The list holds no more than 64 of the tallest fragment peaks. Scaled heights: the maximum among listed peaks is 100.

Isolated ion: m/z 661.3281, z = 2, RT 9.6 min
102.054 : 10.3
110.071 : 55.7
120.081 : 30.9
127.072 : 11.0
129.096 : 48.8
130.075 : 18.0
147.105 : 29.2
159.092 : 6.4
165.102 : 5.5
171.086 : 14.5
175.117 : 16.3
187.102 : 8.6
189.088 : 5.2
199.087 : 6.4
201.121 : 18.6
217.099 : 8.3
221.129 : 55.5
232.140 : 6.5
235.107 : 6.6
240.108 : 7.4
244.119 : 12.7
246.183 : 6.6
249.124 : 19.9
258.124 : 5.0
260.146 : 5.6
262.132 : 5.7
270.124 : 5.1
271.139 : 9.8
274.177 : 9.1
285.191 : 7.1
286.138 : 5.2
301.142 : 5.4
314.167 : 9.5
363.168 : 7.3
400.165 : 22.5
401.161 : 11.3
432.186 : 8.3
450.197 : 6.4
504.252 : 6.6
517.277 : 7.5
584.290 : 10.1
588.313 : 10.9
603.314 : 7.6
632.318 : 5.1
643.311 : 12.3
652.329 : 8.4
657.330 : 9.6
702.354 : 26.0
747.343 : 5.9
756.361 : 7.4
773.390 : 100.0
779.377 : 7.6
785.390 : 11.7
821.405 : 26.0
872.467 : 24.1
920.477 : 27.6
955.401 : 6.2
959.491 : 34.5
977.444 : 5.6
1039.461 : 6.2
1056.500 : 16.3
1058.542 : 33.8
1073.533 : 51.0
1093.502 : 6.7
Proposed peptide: TFNSVANANEVR
How sure: very strong
Other candidates: n/a
Calculated monoisotopic mass: 1320.6422 Da | Share of listed intensity explained: 44% | Backbone bonds with an ion: 8 of 11 | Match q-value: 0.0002 | Precursor neutral mass: 1320.642 Da
Ion assignments:
102.054	imm E
120.081	imm F
175.117	y1
221.129	a2
249.124	b2
363.168	b3
432.186	b4-H2O
450.197	b4
517.277	y4
588.313	y5
652.329	precursor-H2O²⁺
702.354	y6
756.361	y7-NH3
773.390	y7
872.467	y8
959.491	y9
1056.500	y10-NH3
1073.533	y10

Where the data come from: Proteolysis: trypsin.